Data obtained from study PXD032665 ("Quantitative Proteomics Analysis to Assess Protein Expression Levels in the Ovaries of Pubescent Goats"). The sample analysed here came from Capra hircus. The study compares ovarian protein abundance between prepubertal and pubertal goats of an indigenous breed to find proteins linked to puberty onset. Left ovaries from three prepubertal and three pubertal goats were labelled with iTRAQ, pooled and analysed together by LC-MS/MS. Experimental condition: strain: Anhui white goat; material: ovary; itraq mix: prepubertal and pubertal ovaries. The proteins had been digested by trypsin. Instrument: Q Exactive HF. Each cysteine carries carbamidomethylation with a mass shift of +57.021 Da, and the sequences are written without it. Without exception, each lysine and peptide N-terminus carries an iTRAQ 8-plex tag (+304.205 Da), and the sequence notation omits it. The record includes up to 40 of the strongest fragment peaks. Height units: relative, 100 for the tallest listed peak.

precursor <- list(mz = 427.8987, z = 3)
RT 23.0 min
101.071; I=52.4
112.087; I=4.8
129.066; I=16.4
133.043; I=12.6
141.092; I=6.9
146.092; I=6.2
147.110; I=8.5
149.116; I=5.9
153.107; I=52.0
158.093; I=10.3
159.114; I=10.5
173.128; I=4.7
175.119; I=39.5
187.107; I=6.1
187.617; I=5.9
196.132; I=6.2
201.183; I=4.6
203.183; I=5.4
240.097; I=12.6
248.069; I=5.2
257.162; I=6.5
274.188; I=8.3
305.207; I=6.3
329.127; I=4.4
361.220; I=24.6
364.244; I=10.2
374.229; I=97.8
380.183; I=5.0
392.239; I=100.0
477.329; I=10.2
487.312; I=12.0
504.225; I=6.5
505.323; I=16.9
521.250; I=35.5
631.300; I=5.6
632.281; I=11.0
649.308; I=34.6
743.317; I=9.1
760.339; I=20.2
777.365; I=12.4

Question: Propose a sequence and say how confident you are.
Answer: SIQQCSVR (near certain)

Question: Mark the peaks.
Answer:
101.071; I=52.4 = immonium Q
112.087; I=4.8 = immonium R-17
129.066; I=16.4 = ?
133.043; I=12.6 = immonium C(cam)
141.092; I=6.9 = ?
146.092; I=6.2 = ?
147.110; I=8.5 = ?
149.116; I=5.9 = ?
153.107; I=52.0 = ?
158.093; I=10.3 = y1-17
159.114; I=10.5 = internal SV-28
173.128; I=4.7 = ?
175.119; I=39.5 = y1
187.107; I=6.1 = internal SV
187.617; I=5.9 = ?
196.132; I=6.2 = ?
201.183; I=4.6 = ?
203.183; I=5.4 = ?
240.097; I=12.6 = ?
248.069; I=5.2 = internal CS
257.162; I=6.5 = y2-17
274.188; I=8.3 = y2
305.207; I=6.3 = ?
329.127; I=4.4 = ?
361.220; I=24.6 = y3
364.244; I=10.2 = a1
374.229; I=97.8 = ?
380.183; I=5.0 = y6-18^2+
392.239; I=100.0 = b1
477.329; I=10.2 = a2
487.312; I=12.0 = b2-18
504.225; I=6.5 = y4-17
505.323; I=16.9 = b2
521.250; I=35.5 = y4
631.300; I=5.6 = y5-18
632.281; I=11.0 = y5-17
649.308; I=34.6 = y5
743.317; I=9.1 = ?
760.339; I=20.2 = y6-17
777.365; I=12.4 = y6

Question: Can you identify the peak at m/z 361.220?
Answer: The ion at m/z 361.220 is y3, corresponding to the last 3 residues (SVR), charge 1+.

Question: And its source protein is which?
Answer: Fibrillin-2 (FBN2, A0A452EG89), residues 145 to 152; number of other genes with the same peptide: 6.